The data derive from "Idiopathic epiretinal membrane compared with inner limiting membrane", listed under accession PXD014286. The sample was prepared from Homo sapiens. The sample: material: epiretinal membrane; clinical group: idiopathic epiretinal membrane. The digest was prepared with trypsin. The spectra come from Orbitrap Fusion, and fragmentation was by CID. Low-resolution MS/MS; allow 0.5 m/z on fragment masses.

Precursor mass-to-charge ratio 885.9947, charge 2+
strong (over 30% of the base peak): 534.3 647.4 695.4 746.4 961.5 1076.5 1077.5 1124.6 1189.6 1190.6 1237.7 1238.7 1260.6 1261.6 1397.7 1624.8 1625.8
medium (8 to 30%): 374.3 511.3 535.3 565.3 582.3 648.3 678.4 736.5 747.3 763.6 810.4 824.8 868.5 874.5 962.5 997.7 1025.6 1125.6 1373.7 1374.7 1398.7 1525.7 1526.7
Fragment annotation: 374.3 y4, 511.3 b5, 534.3 y5, 535.3 y5 iso1, 565.3 b6-NH3, 582.3 b6, 647.4 y6, 648.3 y6 iso1, 678.4 b7-NH3, 695.4 b7, 746.4 y7, 747.3 y7 iso1, 810.4 b8, 874.5 y8, 961.5 y9, 962.5 y9 iso1, 1025.6 b10, 1076.5 y10, 1077.5 y10 iso1, 1124.6 b11, 1125.6 b11 iso1, 1189.6 y11, 1190.6 y11 iso1, 1237.7 b12, 1238.7 b12 iso1, 1260.6 y12, 1261.6 y12 iso1, 1373.7 y13, 1374.7 y13 iso1, 1397.7 b13, 1398.7 b13 iso1, 1525.7 b15, 1526.7 b15 iso1, 1624.8 b16, 1625.8 b16 iso1
Peptide: AVNLIAIDSQVLC(+57.02)GAVK
ID confidence: 99%
Other candidates: none close
Modifications: carbamidomethylation on C13 | Elemental formula: C77H135N21O24S | Theoretical neutral mass: 1769.9710 Da | Bond coverage: 12 of 16 | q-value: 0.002 | From protein: Complement C3 (C3, P01024) | Position in protein: 1089-1105 | Organism: Homo sapiens | Observed mass: 1769.975 Da | Specificity: one end was not made by the enzyme | Order not shown by the fragments: A1-L4, G14-A15